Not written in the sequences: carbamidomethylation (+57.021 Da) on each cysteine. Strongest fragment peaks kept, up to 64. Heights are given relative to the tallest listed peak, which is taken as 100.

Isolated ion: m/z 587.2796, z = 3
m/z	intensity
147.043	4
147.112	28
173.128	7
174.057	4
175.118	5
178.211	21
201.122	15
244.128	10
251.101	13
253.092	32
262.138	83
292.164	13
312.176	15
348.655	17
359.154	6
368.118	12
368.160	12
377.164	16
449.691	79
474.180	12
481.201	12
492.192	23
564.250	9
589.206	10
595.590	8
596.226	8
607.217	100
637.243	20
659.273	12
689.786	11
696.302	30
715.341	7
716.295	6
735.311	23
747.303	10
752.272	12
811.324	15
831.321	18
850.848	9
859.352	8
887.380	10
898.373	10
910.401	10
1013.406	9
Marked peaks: 175.118 y1 +R | 312.176 y2 +H | 696.302 y6 | 348.655 y6++ | 811.324 y7 +D | 910.401 y8 +V | 201.122 b2 +VT | 173.128 a2
Top hit: VTTGQTYVVDPDGDHR
Posterior probability: 0.90
Modified residues: none; Molecular formula: C74H114N22O28; Calculated mass: 1758.8173 Da; Precursor error: -0.2 ppm; Intensity explained: 14%; Bonds covered: 6 of 15; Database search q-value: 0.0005; From protein: Carbamoyl phosphate synthase small chain (carA, I7G8A7); Residues: 172-187; Precursor neutral mass: 1758.817 Da

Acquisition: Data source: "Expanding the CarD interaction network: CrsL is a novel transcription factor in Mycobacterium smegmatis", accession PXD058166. This sample is of Mycolicibacterium smegmatis origin. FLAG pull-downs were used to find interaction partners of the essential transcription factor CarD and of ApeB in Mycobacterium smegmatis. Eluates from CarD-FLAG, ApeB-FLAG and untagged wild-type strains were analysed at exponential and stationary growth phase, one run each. Sample details: material: cells; genotype: CarD-FLAG; treatment: anhydrotetracycline induction; dose: 1 ng/mL anhydrotetracycline; time: stationary phase (24 h); medium: Middlebrook 7H9 with 0.2% glycerol and 0.05% Tween 80; extract: anti-FLAG immunoprecipitation eluate. For digestion, trypsin was used. Tandem mass spectra were obtained on Orbitrap Fusion Lumos by means of HCD fragmentation.